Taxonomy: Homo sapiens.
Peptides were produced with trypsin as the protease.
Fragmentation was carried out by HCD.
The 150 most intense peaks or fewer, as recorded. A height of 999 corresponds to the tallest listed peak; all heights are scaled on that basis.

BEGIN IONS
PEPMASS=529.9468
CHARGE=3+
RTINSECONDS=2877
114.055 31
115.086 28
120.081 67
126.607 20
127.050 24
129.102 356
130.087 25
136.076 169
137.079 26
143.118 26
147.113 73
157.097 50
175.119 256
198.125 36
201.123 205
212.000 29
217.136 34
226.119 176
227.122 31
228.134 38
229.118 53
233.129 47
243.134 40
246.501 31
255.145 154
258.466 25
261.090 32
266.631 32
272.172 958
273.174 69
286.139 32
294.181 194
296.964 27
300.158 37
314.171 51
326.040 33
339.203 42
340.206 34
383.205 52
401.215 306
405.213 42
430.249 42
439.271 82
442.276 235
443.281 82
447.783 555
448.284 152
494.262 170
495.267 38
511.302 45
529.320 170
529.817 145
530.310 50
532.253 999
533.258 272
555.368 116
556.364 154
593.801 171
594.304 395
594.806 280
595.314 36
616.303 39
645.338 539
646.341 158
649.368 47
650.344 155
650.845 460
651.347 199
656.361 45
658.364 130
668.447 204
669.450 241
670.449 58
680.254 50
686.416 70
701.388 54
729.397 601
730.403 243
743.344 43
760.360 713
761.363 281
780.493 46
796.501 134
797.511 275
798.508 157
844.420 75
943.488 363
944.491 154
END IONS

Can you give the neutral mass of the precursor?
(m/z − 1.00728) × 3 = 1586.819 Da.

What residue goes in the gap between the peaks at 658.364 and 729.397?
The spacing comes out at 71.033. That corresponds to alanine (A), residue mass 71.037.

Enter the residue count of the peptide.
Length: 14 residues.

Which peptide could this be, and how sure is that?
{"VGMKLEAVDLMEPR": "99%"}

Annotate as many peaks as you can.
ion	m/z
y4	532.253
y2	272.172
y6	760.360
b7	729.397
y5	645.338
y11++	650.845
b11++	594.304
b9	943.488
a2	129.102
y3	401.215
y6 isotope	761.363
b11++ isotope	594.806
y4 isotope	533.258
y1	175.119
b7 isotope	730.403
int(DL-CO)	201.123
y11++ isotope	651.347
y5 isotope	646.341
b9 isotope	944.491
y2-NH3	255.145
b6	658.364
y2 isotope	273.174
int(DL)	229.118
y3-H2O	383.205
y5-H2O++	314.171
b2	157.097
b5-H2O	511.302
y6-NH3	743.344
int(GMKL)	430.249
int(LE)	243.134
int(AVD)	286.139
int(ME)	261.090
y4++	266.631